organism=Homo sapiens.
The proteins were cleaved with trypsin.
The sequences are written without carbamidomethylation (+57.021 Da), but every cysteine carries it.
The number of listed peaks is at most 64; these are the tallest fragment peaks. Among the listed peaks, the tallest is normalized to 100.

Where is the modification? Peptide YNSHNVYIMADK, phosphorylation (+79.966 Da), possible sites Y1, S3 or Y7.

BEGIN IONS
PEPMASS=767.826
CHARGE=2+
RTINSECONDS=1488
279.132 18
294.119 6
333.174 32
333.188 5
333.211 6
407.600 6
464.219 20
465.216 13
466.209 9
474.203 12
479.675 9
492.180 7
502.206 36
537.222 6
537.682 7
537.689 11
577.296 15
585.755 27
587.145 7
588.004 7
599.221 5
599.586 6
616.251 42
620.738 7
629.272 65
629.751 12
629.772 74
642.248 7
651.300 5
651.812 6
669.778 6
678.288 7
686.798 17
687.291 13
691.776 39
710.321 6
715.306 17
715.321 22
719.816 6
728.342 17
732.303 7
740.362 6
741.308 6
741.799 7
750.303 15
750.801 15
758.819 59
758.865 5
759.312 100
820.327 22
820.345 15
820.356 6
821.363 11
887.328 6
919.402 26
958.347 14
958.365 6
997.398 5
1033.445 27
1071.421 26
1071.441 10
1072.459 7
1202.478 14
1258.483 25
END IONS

The modified residue is Y7: YNSHNVY(+79.97)IMADK. The site that agrees with b4 at 502.206, b5 at 616.251 and y8 at 1033.445 is Y7 and not S3. The fragment evidence, b4 at 502.206, b5 at 616.251 and y10++ at 629.272, agrees with Y7 but not with Y1.

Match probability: 0.99
Peaks accounted for: 759.312 -> parent-NH3++, 629.772 -> y10++ isotope, 629.272 -> y10++, 758.819 -> parent-H2O++, 616.251 -> b5, 502.206 -> b4, 333.174 -> y3, 1033.445 -> y8, 585.755 -> y9++, 1071.421 -> b8, 919.402 -> y7, 820.327 -> y6, 715.321 -> b6, 464.219 -> y4, 577.296 -> y5, 1202.478 -> b9, 958.347 -> b7, 479.675 -> b7++, 599.221 -> b5-NH3